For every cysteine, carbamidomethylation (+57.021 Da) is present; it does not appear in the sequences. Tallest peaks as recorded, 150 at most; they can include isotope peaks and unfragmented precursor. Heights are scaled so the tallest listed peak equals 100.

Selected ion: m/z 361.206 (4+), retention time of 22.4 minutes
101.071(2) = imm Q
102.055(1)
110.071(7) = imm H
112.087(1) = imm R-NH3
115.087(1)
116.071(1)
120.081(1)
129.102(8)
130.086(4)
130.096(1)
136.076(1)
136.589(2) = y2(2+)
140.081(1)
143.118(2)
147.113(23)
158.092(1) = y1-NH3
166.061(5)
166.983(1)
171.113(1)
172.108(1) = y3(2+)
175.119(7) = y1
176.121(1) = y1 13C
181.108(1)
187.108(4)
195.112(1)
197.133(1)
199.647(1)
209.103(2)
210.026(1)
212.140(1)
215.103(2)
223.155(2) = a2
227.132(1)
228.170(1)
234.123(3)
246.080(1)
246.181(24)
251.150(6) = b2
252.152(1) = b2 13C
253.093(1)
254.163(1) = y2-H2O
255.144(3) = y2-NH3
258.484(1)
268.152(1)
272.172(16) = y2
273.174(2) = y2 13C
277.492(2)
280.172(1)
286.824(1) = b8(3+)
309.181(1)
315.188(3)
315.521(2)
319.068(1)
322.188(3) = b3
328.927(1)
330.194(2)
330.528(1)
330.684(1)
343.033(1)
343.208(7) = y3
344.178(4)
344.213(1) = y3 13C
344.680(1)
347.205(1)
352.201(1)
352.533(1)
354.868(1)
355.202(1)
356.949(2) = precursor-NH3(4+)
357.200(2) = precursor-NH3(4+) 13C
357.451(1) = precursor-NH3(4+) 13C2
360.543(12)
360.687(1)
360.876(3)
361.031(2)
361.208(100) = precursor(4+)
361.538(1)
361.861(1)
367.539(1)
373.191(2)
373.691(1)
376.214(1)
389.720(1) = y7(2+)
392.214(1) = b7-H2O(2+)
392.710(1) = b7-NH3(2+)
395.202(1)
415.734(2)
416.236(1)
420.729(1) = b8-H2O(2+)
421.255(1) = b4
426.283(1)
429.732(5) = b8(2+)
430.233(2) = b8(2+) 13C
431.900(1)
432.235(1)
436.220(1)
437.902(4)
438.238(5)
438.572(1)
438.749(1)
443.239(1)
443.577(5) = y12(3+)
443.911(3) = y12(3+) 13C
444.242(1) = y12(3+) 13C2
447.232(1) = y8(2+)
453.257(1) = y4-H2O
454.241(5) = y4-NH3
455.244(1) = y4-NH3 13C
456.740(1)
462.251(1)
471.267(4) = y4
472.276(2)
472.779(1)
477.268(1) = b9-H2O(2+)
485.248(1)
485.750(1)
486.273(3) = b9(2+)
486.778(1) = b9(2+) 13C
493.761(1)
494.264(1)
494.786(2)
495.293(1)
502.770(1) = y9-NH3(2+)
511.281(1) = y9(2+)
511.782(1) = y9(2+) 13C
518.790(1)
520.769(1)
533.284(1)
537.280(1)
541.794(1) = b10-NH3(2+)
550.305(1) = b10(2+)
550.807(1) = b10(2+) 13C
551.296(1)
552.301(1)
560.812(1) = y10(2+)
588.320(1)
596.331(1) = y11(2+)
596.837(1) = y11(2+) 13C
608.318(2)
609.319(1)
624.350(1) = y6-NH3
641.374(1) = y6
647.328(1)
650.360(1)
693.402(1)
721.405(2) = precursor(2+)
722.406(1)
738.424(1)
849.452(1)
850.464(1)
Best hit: IHAVKDHGLQAPR, 0.99
Formula: C63H104N22O17; Monoisotopic mass: 1440.7950 Da; Cleavages seen: 12 of 12; Source protein: Isoform 2 of Myc-associated zinc finger protein (MAZ, P56270-2); Location: 436-448; Protein's organism: Homo sapiens; Residues whose order the peaks leave open: none

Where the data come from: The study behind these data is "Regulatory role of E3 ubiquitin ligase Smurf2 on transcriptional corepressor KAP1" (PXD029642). The sample was prepared from Homo sapiens. The sample: strain: HEK293T; material: cells; genotype: FLAG-KAP1 overexpression. Protein cleavage by trypsin. For these measurements the instrument was Q Exactive and fragmentation was done by HCD.